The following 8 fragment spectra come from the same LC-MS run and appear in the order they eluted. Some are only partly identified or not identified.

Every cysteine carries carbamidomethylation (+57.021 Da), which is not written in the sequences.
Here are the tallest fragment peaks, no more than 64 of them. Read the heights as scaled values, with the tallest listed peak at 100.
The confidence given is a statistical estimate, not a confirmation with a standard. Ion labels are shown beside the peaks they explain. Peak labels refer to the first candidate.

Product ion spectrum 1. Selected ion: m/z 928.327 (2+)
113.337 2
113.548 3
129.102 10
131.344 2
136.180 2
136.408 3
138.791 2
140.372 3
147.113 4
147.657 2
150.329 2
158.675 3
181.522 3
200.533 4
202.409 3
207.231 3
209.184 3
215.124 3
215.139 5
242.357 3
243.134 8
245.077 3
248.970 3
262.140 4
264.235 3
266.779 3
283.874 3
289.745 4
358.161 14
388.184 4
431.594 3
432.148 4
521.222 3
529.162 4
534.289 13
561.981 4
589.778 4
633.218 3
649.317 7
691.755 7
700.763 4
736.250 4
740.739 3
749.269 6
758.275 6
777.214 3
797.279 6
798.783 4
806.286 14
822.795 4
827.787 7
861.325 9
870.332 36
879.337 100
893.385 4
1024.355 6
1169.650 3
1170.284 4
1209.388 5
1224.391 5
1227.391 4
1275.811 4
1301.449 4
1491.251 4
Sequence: no peptide assigned

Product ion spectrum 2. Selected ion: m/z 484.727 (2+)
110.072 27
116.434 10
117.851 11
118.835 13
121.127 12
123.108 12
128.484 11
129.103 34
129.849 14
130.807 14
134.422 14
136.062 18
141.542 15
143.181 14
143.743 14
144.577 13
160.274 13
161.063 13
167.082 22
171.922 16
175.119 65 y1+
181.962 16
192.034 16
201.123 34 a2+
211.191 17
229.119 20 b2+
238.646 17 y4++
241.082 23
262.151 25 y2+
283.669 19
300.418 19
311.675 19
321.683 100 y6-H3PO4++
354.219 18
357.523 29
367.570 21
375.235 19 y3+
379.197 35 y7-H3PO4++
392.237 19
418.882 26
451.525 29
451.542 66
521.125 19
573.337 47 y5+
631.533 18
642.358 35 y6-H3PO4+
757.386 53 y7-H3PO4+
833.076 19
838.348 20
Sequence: LDS(ph)PTLSR
Conf.: confident
Competing matches: none found

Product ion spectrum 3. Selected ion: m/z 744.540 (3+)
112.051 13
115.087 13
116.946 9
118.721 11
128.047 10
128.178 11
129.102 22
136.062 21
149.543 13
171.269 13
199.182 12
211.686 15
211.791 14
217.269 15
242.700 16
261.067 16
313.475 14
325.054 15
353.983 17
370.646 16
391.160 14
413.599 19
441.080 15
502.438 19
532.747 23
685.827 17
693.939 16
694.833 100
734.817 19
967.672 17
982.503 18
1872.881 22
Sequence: no reliable match

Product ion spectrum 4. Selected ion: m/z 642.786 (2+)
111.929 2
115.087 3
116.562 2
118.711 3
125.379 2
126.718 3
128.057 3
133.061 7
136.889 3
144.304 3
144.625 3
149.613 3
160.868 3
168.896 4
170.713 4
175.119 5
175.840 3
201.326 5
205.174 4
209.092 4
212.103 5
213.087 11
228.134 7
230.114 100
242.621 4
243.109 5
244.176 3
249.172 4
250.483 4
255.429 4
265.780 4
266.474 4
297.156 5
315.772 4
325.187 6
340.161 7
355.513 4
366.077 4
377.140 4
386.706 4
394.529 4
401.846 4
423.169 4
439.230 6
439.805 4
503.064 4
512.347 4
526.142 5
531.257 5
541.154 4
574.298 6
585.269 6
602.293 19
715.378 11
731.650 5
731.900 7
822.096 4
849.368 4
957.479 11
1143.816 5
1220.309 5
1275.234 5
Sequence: no confident match

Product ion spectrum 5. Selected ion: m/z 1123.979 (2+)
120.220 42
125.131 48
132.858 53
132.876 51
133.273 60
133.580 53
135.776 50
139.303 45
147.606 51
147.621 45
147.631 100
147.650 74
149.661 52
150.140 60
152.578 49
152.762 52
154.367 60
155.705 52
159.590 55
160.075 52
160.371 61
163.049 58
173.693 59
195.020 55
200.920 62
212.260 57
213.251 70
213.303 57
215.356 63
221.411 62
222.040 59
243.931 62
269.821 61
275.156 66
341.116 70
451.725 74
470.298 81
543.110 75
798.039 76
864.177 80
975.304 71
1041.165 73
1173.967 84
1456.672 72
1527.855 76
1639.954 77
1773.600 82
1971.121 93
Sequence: no confident match

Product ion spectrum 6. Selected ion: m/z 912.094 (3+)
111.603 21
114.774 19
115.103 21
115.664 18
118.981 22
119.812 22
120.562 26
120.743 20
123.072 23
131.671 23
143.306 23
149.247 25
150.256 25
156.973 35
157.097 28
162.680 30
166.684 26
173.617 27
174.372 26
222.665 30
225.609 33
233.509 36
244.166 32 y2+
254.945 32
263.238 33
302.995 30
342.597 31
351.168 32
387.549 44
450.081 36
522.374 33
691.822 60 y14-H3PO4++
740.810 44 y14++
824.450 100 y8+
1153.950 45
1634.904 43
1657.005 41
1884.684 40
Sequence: ADTTTPTPTAILAPGS(ph)PAS(ph)PPGSLEPK
Conf.: possible
Competing matches: none found

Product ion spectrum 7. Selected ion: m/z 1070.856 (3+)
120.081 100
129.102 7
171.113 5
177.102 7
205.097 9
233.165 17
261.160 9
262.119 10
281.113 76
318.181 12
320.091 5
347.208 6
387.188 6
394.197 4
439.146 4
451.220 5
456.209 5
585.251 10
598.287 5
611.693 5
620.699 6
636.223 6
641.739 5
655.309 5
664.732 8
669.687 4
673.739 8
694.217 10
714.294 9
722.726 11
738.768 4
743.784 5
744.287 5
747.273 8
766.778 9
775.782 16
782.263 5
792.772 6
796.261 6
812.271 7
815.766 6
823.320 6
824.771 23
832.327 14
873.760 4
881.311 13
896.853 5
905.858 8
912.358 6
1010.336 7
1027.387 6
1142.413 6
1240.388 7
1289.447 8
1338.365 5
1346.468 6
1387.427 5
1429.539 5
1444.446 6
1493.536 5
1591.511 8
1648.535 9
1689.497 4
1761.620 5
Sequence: no peptide assigned

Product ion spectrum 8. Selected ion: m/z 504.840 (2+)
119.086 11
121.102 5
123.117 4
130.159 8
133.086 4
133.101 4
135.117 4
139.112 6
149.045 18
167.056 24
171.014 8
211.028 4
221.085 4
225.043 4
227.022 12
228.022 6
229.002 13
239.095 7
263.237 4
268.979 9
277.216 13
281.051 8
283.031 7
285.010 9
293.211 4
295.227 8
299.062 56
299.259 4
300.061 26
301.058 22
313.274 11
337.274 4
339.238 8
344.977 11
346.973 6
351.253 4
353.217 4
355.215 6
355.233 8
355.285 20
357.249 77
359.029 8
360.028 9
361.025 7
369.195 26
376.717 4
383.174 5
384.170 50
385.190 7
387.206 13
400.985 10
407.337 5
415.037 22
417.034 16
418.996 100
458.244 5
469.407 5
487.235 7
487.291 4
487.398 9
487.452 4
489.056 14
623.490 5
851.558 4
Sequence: RVAVPVLVR
Conf.: possible
Competing matches: none found

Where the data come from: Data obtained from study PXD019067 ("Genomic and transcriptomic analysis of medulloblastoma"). The sample was taken from Mus musculus. Sample conditions: material: cerebellar neural progenitor cells (primary culture); extract: phosphopeptides. Proteolysis was carried out with trypsin. Data acquired on LTQ Orbitrap Elite.